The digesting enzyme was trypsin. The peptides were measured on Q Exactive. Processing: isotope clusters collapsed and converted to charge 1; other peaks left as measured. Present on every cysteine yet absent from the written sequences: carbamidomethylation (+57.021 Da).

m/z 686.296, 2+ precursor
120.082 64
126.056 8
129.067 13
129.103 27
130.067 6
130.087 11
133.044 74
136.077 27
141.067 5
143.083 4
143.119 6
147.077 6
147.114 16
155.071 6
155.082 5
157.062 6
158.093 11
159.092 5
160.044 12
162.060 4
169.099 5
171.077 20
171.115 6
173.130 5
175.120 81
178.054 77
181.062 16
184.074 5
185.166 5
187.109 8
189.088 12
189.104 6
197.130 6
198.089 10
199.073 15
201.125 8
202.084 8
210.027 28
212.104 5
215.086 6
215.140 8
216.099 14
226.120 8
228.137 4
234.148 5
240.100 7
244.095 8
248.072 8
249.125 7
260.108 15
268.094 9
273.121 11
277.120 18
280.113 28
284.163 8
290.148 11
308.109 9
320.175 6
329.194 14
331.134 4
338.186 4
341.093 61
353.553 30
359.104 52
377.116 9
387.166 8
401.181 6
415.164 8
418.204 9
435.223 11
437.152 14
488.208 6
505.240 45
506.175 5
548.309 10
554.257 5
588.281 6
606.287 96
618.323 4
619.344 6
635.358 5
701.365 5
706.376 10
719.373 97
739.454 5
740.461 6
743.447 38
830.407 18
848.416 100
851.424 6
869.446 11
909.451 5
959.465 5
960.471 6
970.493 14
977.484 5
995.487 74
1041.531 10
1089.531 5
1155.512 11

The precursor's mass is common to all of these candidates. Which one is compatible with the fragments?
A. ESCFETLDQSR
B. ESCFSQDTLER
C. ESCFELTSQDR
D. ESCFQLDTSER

C fits best.

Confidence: very high
Fragment assignments: 175.120 is y1, 290.148 is y2, 418.204 is y3, 505.240 is y4, 606.287 is y5, 719.373 is y6, 848.416 is y7, 995.487 is y8, 1155.512 is y9, 377.116 is b3, 158.093 is y1-NH3, 273.121 is y2-NH3, 401.181 is y3-NH3, 488.208 is y4-NH3, 588.281 is y5-H2O, 701.365 is y6-H2O, 830.407 is y7-H2O, 977.484 is y8-H2O, 199.073 is b2-H2O, 359.104 is b3-H2O, 506.175 is b4-H2O, 189.088 is a2, 197.130 is int(LT-H2O), 198.089 is int(SQ-H2O), 215.140 is int(LT), 216.099 is int(SQ), 244.095 is int(QD), 248.072 is int(SC), 249.125 is int(FE-CO), 277.120 is int(FE), 280.113 is int(CF-CO), 308.109 is int(CF), 437.152 is int(CFE), 120.082 is immonium F, 133.044 is immonium C(cam)